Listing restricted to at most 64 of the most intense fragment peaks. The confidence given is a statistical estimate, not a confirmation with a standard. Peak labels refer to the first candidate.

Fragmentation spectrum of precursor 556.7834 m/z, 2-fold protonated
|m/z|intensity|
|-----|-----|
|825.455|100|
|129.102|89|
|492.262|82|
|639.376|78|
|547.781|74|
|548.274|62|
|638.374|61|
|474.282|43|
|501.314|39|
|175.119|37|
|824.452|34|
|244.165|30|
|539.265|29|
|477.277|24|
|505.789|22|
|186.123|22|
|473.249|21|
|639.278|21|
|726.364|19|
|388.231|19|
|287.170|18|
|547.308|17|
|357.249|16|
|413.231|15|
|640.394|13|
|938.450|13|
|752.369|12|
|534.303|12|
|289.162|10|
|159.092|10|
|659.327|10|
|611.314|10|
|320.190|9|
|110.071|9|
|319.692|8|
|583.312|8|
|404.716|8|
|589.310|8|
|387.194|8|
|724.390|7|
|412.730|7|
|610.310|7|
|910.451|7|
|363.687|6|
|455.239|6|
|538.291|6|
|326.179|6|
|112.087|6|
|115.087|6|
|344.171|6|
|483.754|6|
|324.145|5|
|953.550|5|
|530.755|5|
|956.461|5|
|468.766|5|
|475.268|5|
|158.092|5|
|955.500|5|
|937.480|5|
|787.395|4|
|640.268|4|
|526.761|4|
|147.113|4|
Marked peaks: 175.12 (y(1) +R), 474.28 (y(3) +LW), 589.31 (y(4) +D), 726.36 (y(5) +H), 363.69 (y(5)^2), 492.26 (y(7)^2 +TR), 387.19 (b(3) +ETR), 639.28 (b(5) +HD), 752.37 (b(6) +L), 938.45 (b(7) +W), 158.09 (y(1)-NH3), 344.17 (y(2)-NH3), 483.75 (y(7)-NH3^2), 910.45 (a(7)), 547.78 (parent-H2O^2), 548.27 (parent-NH3^2), 110.07 (imm H), 112.09 (imm R-NH3), 159.09 (imm W)
Candidates:
#1 ETRHDLWR, confident, 99%
Modifications: none | Molecular formula: C48H73N17O14 | Matched intensity: 34% | Protein: Transcriptional regulator, MarR family with acetyltransferase activity (Amuc_0834, B2UQD2)
Apparently also in the isolation window: TGKWHLVNR (2+, m/z 555.81): 287.17 (b(3)), 289.16 (y(2)), 388.23 (y(3)), 473.25 (b(4)), 501.31 (y(4)), 610.31 (b(5)), 638.37 (y(5)), 824.45 (y(6))

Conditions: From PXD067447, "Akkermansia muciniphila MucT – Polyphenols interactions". The sample comes from Akkermansia muciniphila ATCC BAA-835. Sample conditions: strain: MucT (ATCC BAA-835); material: cells; medium: basal medium; treatment: vehicle control; time: 21 h. The digestion used trypsin. Measured on Orbitrap Exploris 480 (HCD).